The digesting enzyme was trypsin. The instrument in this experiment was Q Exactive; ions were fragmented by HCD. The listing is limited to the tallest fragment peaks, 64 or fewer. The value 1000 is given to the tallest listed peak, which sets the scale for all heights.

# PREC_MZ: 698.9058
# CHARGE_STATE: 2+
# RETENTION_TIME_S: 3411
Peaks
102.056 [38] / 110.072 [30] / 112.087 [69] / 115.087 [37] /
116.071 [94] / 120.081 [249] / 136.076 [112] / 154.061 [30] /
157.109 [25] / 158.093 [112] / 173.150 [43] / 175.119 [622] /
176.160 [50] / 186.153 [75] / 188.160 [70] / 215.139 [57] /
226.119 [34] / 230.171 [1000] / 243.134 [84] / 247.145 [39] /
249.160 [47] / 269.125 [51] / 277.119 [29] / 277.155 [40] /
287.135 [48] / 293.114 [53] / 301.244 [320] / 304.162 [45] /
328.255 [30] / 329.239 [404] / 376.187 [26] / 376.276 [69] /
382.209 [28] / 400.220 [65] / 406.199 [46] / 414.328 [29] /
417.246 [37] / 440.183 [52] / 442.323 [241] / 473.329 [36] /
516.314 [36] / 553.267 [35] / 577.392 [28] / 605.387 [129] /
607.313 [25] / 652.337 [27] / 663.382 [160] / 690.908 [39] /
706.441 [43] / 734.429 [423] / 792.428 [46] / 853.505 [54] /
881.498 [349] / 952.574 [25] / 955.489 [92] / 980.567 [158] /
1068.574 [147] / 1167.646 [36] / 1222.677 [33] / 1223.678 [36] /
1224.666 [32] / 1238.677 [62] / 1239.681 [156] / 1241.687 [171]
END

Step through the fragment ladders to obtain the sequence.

The precursor appears at m/z 698.9058 with charge 2+; its neutral mass is 1395.797 Da.

Series: y; read from: C-terminus; start: water plus a proton (19.018):
y1 175.119: +156.101 = R
y2 304.162: +129.043 = E
y3 417.246: +113.084 = L/I
y4 516.314: +99.068 = V
y5 663.382: +147.068 = F
y6 792.428: +129.046 = E
y7 955.489: +163.061 = Y
y8 1068.574: +113.085 = L/I
Taking the last y ion from MH+ leaves 328.23 = V with the terminal +229.16

b series, reading in from the N-terminus, initial value a proton (1.007):
b1 329.239: +328.232 = V with the terminal +229.16
b2 442.323: +113.084 = L/I
b3 605.387: +163.064 = Y
b4 734.429: +129.042 = E
b5 881.498: +147.069 = F
b6 980.567: +99.069 = V
Gap from the last b ion to MH+ - H2O: 398.23 = a stretch of undetermined residues

The matching sequence is [+229.1629]-VLYEFVLER, which has a calculated mass of 1395.796 Da. These steps cannot tell L from I.

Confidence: 99%
Peak labels: immonium E at 102.06 | immonium R-NH3 at 112.09 | immonium F at 120.08 | immonium Y at 136.08 | y1-H2O at 157.11 | y1-NH3 at 158.09 | y1 at 175.12 | internal-LE-CO at 215.14 | cleaved tag at 230.17 | internal-LE at 243.13 | internal-FV at 247.15 | internal-LY-CO at 249.16 | internal-EF at 277.12 | internal-LY at 277.16 | y2-NH3 at 287.14 | internal-YE at 293.11 | a1 at 301.24 | y2 at 304.16 | b1 at 329.24 | internal-EFV at 376.19 | y3-NH3 at 400.22 | internal-LYE at 406.20 | a2 at 414.33 | y3 at 417.25 | internal-YEF at 440.18 | b2 at 442.32 | y4 at 516.31 | internal-LYEF at 553.27 | a3 at 577.39 | b3 at 605.39 | y5 at 663.38 | b4 at 734.43 | y6 at 792.43 | a5 at 853.51 | b5 at 881.50 | a6 at 952.57 | y7 at 955.49 | b6 at 980.57 | y8 at 1068.57